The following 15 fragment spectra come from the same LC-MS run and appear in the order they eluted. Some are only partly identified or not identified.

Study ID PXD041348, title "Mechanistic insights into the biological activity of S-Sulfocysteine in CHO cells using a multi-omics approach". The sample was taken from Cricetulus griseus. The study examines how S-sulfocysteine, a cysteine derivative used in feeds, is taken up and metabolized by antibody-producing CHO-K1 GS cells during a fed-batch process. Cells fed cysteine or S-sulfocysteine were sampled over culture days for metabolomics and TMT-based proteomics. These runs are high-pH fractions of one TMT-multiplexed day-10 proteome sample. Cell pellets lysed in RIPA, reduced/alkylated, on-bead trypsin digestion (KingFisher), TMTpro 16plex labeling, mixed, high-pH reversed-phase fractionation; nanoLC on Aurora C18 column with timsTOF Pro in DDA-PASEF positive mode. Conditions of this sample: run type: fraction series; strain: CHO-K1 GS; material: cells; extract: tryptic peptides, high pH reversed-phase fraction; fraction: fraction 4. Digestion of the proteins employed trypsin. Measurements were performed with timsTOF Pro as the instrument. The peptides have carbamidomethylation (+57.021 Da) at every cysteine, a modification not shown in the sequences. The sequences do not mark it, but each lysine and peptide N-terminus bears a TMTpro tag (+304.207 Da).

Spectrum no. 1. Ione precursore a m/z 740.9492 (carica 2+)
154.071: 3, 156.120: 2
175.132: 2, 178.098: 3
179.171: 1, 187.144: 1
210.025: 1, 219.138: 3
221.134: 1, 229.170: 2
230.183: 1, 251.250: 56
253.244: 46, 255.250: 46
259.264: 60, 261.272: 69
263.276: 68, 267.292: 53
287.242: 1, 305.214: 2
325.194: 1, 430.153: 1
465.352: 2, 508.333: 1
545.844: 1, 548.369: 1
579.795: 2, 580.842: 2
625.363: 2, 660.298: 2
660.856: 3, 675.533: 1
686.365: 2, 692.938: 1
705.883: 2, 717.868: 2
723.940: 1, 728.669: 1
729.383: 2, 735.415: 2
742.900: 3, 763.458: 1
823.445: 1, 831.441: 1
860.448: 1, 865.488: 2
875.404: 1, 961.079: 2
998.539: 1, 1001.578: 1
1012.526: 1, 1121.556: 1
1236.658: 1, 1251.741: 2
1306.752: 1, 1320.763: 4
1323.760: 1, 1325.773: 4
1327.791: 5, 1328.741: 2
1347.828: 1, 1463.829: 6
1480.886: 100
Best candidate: no confident match

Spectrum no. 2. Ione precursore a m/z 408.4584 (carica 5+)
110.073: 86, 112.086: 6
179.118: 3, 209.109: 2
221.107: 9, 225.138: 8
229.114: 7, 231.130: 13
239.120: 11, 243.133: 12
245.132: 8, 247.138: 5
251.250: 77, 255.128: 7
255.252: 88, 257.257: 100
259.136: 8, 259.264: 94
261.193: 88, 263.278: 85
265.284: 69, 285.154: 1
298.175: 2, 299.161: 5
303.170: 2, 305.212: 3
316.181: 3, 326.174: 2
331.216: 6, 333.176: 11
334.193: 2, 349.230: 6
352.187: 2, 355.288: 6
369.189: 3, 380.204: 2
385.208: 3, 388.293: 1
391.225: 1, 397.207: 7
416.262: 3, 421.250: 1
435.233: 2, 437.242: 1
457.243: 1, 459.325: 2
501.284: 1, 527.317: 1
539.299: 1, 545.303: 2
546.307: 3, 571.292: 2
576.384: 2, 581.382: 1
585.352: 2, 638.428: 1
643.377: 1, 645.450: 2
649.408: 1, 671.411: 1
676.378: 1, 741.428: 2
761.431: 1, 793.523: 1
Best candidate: not identified

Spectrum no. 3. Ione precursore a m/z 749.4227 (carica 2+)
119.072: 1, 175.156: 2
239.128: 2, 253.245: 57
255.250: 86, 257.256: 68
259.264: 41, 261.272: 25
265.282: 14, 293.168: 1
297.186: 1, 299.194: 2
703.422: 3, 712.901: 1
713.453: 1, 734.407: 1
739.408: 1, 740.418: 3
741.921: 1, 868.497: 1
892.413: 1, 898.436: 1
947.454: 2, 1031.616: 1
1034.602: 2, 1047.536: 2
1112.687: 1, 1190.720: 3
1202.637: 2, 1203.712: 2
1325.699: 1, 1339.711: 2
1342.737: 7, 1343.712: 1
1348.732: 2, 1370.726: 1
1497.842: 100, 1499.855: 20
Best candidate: none found

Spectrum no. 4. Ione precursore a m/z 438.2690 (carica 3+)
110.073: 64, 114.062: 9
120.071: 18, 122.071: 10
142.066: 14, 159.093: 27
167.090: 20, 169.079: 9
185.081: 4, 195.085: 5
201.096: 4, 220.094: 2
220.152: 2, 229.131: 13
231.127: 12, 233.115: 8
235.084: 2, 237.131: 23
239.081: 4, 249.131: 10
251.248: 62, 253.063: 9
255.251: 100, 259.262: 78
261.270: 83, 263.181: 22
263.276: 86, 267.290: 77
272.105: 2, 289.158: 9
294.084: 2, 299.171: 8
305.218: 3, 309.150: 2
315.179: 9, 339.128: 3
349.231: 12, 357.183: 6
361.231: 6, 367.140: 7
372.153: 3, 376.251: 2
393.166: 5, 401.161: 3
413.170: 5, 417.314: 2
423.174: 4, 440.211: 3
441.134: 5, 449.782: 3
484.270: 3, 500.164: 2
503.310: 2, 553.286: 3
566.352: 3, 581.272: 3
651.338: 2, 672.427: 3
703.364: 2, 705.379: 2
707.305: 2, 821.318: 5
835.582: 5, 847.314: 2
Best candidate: no reliable match

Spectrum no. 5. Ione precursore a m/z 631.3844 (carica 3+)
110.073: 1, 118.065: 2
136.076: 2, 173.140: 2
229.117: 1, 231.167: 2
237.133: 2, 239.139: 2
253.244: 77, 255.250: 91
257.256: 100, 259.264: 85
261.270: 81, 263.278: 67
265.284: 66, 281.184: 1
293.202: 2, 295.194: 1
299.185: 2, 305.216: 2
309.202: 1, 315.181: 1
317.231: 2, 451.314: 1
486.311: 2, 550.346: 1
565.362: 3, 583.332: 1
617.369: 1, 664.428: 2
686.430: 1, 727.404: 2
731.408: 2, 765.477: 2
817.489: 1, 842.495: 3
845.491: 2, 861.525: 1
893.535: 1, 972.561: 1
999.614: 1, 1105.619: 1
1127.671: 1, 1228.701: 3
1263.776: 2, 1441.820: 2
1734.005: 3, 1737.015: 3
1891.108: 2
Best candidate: unidentified

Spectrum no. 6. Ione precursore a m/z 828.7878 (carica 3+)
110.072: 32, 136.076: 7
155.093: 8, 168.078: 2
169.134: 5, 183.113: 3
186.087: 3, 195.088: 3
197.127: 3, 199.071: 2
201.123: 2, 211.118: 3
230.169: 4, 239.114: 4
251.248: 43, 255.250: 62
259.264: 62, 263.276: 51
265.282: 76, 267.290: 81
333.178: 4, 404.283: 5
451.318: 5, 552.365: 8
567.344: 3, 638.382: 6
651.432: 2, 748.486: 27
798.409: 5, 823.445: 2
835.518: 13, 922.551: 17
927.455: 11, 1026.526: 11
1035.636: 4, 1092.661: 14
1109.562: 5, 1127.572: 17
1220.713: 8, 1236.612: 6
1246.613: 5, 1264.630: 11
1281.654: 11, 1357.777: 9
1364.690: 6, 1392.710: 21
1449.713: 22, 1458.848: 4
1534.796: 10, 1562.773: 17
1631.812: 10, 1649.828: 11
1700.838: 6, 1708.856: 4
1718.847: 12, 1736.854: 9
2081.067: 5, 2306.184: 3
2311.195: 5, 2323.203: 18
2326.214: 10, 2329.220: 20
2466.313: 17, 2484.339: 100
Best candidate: no confident match

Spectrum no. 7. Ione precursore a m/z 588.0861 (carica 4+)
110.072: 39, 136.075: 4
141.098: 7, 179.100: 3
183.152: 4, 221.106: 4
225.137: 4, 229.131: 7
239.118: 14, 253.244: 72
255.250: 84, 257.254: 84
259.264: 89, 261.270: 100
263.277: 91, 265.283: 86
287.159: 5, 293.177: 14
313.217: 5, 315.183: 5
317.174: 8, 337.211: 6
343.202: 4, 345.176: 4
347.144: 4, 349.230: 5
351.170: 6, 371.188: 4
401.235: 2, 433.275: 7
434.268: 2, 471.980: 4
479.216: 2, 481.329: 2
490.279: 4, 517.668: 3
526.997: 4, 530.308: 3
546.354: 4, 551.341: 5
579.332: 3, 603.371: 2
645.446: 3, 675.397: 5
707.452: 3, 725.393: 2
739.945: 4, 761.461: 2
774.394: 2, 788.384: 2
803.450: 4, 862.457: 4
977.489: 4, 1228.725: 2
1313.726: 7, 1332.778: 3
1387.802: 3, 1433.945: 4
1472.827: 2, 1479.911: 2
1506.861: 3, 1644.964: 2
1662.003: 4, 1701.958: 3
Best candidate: QLEQHKDQMLALMR
Match probability: 0.85
Next best: other (0.15)
Modified residues: only the fixed ones | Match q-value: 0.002 | Order not fixed by the main ion series: H5-K6, Q8-M9, A11-R14
What each peak is:
490.279 → y4+
603.371 → y5+
862.457 → y7+
977.489 → y8+
433.275 → b1+
546.354 → b2+
675.397 → b3+
803.450 → b4+
110.072 → Imm-H

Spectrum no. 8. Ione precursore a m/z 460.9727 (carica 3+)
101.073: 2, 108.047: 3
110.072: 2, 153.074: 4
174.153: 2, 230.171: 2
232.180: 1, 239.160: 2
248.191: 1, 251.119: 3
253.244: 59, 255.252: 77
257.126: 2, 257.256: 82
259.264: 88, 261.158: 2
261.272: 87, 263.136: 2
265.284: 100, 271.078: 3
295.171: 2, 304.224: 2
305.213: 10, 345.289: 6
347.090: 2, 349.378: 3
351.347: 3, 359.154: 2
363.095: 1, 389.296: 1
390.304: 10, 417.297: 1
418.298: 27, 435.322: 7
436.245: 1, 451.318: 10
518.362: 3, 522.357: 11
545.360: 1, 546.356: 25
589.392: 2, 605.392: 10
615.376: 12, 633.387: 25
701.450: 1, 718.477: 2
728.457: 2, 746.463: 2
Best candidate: LQSLLAK
Match probability: 0.90
Modified residues: only the fixed ones | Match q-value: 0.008 | Order not fixed by the main ion series: none
What each peak is:
451.318 → y1+
522.357 → y2+
418.298 → b1+
546.356 → b2+
633.387 → b3+
746.463 → b4+
615.376 → b3-H2O+
728.457 → b4-H2O+
390.304 → a1+
518.362 → a2+
605.392 → a3+
718.477 → a4+
305.213 → intact tag

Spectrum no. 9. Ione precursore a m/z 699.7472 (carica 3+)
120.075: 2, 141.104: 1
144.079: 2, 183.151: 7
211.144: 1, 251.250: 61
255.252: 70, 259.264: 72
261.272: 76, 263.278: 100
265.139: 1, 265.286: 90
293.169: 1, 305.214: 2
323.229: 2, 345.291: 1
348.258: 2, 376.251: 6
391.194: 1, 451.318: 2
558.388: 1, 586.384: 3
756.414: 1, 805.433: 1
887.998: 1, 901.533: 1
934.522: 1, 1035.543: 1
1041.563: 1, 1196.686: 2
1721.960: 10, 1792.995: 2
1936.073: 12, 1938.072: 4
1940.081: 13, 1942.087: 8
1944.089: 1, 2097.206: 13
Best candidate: ALPTVDALARM(+15.99)RPPLR
Match probability: 0.30
Next best: other (0.70)
What each peak is:
1196.686 → y10+
756.414 → y13++
1721.960 → y15+
376.251 → b1+
586.384 → b3+
901.533 → b6+
1792.995 → b14-NH3+
348.258 → a1+
558.388 → a3+
2097.206 → precursor+

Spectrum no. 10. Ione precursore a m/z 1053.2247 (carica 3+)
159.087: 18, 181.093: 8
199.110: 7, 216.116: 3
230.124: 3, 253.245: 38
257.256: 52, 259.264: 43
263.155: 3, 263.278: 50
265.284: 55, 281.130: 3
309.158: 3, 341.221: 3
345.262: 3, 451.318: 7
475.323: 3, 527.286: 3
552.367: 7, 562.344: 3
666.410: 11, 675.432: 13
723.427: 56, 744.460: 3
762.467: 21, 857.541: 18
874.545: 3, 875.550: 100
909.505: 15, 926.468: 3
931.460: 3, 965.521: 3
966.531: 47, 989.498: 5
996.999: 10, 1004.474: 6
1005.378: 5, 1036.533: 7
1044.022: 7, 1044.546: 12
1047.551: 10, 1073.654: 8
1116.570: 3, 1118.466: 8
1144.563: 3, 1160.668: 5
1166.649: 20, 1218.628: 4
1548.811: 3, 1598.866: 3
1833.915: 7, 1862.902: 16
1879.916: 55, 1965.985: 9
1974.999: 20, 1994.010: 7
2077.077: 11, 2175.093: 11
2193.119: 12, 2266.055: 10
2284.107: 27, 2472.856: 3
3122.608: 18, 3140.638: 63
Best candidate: no reliable match

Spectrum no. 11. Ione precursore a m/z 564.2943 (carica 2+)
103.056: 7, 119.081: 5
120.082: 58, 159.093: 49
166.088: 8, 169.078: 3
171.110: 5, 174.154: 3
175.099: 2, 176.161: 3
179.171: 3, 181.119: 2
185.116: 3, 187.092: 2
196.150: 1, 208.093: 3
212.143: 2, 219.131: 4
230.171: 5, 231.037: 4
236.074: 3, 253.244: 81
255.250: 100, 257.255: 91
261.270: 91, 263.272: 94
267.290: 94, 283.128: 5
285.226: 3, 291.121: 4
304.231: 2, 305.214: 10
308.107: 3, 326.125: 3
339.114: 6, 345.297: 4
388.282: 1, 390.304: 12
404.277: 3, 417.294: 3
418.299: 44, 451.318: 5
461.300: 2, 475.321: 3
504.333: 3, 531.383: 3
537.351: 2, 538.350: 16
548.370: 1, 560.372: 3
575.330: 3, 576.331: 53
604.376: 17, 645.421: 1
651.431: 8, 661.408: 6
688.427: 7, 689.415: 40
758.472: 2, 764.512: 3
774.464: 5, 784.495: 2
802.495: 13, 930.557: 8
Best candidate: unidentified

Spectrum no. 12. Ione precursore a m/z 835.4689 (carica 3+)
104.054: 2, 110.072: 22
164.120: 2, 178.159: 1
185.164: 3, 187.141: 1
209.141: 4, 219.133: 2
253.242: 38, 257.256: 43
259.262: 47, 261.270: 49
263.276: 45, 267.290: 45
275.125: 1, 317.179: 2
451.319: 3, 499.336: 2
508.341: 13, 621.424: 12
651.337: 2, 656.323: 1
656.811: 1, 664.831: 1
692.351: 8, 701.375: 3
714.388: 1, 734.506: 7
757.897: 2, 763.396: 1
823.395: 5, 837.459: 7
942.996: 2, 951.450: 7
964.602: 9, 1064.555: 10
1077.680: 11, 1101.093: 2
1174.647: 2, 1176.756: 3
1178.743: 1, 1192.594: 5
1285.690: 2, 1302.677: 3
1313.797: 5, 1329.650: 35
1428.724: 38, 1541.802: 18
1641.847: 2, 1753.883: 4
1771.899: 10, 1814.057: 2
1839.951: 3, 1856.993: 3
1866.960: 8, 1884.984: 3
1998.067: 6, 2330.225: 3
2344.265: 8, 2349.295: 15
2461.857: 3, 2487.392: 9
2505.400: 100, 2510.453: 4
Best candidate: unidentified
Some peaks fit a peptide that may have been co-isolated: GTNDMQLQHVIETLIGK, 3+, precursor 835.80. Ions: y1+ 451.319, y2+ 508.341, y3+ 621.424, b4+ 692.351, y4+ 734.506, b5+ 823.395, b6+ 951.450, y6+ 964.602, y7+ 1077.680, y8+ 1176.756, b8+ 1192.594, b9+ 1329.650, b10+ 1428.724, b11+ 1541.802, b13+ 1771.899, y13+ 1814.057, b14+ 1884.984, b15+ 1998.067

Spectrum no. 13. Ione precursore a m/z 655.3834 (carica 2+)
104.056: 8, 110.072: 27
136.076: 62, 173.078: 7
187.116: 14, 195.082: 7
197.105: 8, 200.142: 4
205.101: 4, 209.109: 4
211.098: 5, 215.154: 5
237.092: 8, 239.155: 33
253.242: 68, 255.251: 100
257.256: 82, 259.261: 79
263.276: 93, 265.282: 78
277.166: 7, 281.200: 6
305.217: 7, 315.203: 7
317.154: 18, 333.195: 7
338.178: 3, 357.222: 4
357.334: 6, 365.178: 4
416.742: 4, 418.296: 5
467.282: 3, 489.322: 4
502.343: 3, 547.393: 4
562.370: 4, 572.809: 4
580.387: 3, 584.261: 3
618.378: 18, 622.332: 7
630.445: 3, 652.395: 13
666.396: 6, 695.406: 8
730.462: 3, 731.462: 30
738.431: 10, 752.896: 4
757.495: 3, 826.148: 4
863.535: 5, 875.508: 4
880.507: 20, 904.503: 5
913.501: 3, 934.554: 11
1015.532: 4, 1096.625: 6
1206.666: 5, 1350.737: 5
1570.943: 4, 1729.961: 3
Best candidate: unassigned

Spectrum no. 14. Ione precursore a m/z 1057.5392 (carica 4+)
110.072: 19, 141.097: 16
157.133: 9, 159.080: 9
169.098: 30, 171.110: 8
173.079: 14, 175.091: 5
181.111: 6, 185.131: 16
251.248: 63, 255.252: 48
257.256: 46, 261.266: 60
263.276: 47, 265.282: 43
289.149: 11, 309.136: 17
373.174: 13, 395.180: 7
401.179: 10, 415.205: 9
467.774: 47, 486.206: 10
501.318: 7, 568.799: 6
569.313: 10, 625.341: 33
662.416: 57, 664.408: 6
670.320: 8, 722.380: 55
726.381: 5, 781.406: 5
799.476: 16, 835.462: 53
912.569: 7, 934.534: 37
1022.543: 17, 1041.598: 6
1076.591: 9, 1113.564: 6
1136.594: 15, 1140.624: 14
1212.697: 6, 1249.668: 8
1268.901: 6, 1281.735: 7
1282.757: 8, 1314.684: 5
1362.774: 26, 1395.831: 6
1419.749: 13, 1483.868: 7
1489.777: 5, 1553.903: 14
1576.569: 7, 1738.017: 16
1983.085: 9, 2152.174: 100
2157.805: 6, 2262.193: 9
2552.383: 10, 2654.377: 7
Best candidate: none found

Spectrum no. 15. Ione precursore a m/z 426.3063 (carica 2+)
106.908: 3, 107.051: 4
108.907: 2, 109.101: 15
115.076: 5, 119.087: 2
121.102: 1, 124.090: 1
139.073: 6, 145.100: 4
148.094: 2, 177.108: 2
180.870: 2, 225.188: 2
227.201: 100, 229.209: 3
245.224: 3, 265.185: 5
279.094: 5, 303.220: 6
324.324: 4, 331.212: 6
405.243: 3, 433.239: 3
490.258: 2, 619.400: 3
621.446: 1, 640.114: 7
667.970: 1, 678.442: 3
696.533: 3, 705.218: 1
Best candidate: no reliable match